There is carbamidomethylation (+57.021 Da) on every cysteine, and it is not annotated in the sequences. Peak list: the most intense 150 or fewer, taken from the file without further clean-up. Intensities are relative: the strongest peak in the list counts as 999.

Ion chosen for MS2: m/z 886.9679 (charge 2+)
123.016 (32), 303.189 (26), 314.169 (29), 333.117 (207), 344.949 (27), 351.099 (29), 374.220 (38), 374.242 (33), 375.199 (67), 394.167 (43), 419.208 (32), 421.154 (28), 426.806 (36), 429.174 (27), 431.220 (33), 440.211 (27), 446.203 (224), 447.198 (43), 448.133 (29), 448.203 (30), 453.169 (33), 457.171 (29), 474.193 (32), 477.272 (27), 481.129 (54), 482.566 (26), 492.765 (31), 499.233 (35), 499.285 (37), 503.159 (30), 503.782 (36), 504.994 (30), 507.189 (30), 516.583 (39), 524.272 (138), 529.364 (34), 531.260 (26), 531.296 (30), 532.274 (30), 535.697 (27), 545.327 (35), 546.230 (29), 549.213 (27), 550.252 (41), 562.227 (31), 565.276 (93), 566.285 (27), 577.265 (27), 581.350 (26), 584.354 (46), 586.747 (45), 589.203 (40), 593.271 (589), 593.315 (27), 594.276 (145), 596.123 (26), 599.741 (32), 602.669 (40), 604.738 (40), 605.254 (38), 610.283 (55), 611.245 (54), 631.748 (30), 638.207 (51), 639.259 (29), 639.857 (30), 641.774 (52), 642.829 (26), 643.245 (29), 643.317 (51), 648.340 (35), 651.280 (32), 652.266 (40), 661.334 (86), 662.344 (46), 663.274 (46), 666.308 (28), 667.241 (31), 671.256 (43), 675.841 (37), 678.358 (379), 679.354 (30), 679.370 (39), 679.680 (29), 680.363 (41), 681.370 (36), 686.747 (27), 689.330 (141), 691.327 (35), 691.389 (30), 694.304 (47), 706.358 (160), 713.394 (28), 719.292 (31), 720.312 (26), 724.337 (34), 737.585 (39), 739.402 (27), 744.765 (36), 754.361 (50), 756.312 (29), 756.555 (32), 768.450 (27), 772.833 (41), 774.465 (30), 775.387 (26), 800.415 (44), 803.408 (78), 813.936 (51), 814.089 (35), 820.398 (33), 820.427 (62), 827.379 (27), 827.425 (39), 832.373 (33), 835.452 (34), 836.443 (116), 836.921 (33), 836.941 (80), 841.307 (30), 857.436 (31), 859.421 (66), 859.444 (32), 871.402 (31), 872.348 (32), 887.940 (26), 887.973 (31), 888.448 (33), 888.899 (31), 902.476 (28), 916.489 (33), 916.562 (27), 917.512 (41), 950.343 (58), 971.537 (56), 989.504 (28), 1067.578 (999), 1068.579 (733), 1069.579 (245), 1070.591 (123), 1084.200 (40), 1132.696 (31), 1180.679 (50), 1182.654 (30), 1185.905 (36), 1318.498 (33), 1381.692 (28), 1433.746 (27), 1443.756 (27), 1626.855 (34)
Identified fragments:
524.272	y4
800.415	y6 +YI
857.436	y7 +G
1067.578	y9 +PL
375.199	b3 +FLN
593.271	b4 +W[Dioxidation]
706.358	b5 +I
803.408	b6 +P
916.489	b7 +L
1381.692	y11-NH3
689.330	b5-NH3
565.276	a4
678.358	a5
446.203	internal LNW[Dioxidation]
594.276	b4 isotope
1068.579	y9 isotope
1069.579	y9 2nd isotope
1070.591	y9 3rd isotope
Shortlist:
1. FLNW[Dioxidation]IPLGYIFETK (high, 90%)
Modifications: dioxidation on W4
Formula: C88H125N17O22
Share of listed intensity explained: 46%
Protein: Exportin-1 (XPO1, O14980)
Precursor neutral mass: 1771.921 Da
Residues whose order the peaks leave open: F1-N3, Y9-I10, F11-K14

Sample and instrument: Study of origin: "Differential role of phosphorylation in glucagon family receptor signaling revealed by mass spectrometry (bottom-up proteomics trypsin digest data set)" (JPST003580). organism=Homo sapiens. The sample: strain: FreeStyle 293-F; material: cells; treatment: glucagon (1-29); dose: 1 µM; time: 10 min. The digestion used trypsin.